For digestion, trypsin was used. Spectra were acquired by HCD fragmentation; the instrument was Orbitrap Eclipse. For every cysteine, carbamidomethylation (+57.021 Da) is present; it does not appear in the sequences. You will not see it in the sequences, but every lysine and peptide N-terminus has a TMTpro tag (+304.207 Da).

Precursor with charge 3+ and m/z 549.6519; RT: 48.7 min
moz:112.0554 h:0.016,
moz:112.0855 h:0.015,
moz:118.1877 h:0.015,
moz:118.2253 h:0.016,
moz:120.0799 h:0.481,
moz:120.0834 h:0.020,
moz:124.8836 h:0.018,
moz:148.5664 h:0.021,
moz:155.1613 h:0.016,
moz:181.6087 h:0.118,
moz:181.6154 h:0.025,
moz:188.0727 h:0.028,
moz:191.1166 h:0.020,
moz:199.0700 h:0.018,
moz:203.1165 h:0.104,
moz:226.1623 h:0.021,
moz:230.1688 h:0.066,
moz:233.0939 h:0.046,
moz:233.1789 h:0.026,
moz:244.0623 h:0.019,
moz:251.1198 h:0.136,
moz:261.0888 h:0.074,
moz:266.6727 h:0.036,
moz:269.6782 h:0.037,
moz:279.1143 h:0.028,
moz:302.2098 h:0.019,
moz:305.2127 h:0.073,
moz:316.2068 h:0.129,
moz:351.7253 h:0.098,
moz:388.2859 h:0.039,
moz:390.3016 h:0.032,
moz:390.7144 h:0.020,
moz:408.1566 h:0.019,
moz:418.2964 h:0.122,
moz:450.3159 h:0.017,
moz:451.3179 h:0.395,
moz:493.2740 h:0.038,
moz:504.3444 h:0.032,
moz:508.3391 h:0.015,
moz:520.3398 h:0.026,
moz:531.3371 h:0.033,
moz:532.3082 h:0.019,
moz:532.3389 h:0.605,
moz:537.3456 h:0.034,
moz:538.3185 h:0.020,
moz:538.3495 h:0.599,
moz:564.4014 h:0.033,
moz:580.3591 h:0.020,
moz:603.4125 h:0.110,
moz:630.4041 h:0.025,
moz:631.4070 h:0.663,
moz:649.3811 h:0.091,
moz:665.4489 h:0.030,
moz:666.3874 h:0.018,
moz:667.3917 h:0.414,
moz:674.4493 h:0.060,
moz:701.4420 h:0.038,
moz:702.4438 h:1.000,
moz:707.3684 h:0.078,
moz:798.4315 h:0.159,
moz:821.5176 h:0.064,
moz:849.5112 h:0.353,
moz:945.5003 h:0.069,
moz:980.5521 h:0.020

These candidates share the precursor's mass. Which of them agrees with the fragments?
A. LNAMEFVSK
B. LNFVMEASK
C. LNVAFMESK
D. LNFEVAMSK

LNVAFMESK, listed as C. b and y ions matched to peaks: 6 for A, 6 for B, 13 for C and 6 for D.

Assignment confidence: near certain
Fragment ions:
120.08	imm(F)
226.16	y1++
233.09	internal ME-CO
251.12	internal FM-CO
261.09	internal ME
269.68	y2++
279.11	internal FM
305.21	cleaved tag
390.30	a1
390.71	y4-H2O++
408.16	internal FME
418.30	b1
451.32	y1
504.34	a2
520.34	y2-H2O
532.34	b2
538.35	y2
603.41	a3
631.41	b3
649.38	y3-H2O
667.39	y3
674.45	a4
702.44	b4
798.43	y4
821.52	a5
849.51	b5
945.50	y5
980.55	b6